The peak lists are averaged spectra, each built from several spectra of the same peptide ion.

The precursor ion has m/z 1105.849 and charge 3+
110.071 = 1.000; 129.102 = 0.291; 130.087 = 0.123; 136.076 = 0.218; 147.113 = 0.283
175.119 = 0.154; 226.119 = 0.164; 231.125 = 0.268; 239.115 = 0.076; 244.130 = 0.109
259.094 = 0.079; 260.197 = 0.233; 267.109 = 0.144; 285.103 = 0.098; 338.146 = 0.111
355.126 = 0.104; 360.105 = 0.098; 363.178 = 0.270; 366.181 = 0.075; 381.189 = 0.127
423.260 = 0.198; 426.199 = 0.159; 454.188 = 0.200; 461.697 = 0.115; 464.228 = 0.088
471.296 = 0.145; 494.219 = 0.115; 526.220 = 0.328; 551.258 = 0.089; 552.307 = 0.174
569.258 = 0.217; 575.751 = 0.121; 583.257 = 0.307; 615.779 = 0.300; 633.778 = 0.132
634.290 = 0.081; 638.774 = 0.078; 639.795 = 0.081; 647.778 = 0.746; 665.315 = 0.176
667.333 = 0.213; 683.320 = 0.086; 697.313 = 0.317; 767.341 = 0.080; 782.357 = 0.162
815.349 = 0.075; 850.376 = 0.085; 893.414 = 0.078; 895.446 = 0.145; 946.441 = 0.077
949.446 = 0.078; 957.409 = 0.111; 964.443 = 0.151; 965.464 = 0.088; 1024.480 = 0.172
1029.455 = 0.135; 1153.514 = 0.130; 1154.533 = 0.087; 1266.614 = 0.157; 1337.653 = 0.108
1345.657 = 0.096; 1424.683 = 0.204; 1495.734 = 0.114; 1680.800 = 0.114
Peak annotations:
147.113	y1+
260.197	y2+
423.260	y3+
552.307	y4+
667.333	y5+
782.357	y6+
895.446	y7+
1024.480	y8+
1153.514	y9+
1266.614	y10+
1337.653	y11+
1424.683	y12+
1495.734	y13+
1680.800	y15+
244.130	b2+
381.189	b3+
815.349	b7+
957.409	b9+
583.257	b11++
647.778	b12++
697.313	b13++
946.441	b18++
129.102	y1-H2O+
130.087	y1-NH3+
226.119	b2-H2O+
363.178	b3-H2O+
464.228	b4-CH4SO+
893.414	b9-CH4SO+
964.443	b10-CH4SO+
638.774	b12-H2O++
239.115	internal HE-CO
259.094	internal EE
267.109	internal HE
285.103	internal HM(ox)
338.146	internal AHE
360.105	internal DDE
366.181	internal HEV
110.071	Imm-H
136.076	Imm-Y
1154.533	y9+ iso1
Putative IDs:
- DKHM(ox)TADAAAHEVIEGQASALEELDDEYLK (prob. 0.99)
Modifications: oxidation on M4
Elemental formula: C140H219N37O54S
Calculated mass: 3314.5249 Da
Bonds covered: 21 of 29
Protein's organism: Escherichia coli
Order not fixed by the main ion series: D1-K2, M4-D7, A10-H11, I14-E15, G16-Q17

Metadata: Source organism: Escherichia coli. Fragmentation method: HCD.